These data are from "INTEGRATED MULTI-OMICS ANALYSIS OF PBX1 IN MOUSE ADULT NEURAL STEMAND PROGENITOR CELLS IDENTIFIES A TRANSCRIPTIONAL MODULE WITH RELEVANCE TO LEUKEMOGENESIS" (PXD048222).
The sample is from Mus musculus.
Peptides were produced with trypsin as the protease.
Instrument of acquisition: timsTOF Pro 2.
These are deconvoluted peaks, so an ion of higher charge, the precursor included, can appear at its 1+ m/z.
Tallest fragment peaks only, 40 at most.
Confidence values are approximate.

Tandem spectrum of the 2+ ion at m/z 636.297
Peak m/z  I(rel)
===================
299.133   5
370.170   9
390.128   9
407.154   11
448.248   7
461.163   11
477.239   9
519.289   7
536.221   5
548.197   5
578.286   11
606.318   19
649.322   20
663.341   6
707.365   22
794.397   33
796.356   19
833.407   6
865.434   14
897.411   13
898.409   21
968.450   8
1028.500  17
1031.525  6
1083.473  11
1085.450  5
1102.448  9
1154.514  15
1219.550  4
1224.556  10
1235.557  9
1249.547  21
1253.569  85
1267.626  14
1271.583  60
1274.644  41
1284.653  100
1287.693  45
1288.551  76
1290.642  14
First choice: QDYASTSASVSR
Match confidence: very strong, 99%
Modified residues: none
Molecular formula: C51H82N16O22
Calculated mass: 1270.5790 Da
Intensity explained: 27%
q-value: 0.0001
Protein match: SLAIN motif-containing protein 1 (Slain1, Q68FF7)
Location: 285-296
Organism: Mus musculus
Order not shown by the fragments: Q1-D2, S9-R12
Assignments:
| m/z | ion |
|---|---|
| 448.248 | y4 |
| 519.289 | y5 |
| 606.318 | y6 |
| 707.365 | y7 |
| 794.397 | y8 |
| 865.434 | y9 |
| 1028.500 | y10 |
| 407.154 | b3 |
| 390.128 | b3-NH3 |
| 461.163 | b4-NH3 |
| 548.197 | b5-NH3 |
| 1271.583 | p |